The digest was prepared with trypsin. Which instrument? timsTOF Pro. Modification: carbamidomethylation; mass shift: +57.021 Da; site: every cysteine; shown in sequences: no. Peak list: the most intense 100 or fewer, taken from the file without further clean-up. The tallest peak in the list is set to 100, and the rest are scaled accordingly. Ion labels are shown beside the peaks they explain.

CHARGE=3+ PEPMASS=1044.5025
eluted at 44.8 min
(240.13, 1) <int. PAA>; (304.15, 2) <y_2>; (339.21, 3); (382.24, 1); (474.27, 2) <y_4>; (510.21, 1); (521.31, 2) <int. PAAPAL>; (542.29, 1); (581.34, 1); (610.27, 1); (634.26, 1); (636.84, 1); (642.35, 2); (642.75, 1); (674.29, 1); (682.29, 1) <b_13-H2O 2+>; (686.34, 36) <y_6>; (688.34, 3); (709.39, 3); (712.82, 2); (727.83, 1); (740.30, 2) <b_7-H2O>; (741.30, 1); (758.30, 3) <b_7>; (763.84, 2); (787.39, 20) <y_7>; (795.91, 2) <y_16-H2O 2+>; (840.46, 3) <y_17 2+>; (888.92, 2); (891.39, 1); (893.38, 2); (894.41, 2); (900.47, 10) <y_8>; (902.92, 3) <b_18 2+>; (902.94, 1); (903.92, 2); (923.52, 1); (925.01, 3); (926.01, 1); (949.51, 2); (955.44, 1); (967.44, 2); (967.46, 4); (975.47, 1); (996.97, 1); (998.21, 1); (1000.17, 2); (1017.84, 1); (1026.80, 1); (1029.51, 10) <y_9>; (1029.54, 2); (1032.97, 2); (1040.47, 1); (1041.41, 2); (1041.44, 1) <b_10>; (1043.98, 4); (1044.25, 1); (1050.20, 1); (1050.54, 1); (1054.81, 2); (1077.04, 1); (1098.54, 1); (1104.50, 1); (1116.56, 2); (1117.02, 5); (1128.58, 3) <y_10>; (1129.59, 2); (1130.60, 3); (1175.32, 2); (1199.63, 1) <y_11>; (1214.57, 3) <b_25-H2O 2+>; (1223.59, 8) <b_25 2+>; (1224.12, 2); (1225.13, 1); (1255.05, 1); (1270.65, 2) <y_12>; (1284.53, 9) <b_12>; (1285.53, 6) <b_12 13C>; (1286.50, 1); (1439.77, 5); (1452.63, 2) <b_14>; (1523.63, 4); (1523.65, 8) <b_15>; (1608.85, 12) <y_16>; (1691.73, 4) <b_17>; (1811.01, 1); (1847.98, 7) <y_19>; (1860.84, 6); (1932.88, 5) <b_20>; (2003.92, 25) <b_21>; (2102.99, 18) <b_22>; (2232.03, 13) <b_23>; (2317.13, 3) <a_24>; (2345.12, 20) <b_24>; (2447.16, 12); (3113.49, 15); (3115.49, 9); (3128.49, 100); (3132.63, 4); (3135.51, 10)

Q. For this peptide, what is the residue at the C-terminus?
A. Arginine, symbol R.

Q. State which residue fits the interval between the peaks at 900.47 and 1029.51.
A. Gap 129.04: glutamate (E), residue mass 129.04.

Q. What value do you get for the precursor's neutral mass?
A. 3130.486 Da, obtained as 3 × (m/z − 1.00728).

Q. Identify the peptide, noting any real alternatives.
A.
#1 EHEGASFPDAGWPAAPALGAAVELTPDAVER | 0.99

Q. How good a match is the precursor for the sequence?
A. From the calculated m/z, 1044.5071, an error of -4.4 ppm follows.

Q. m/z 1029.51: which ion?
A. m/z 1029.51 is y_9: the last 9 residues (ELTPDAVER), charge 1+.

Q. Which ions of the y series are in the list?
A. y2, y4, y6, y7, y8, y9, y10, y11, y12, y16, y17 and y19.

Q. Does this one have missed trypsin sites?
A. None.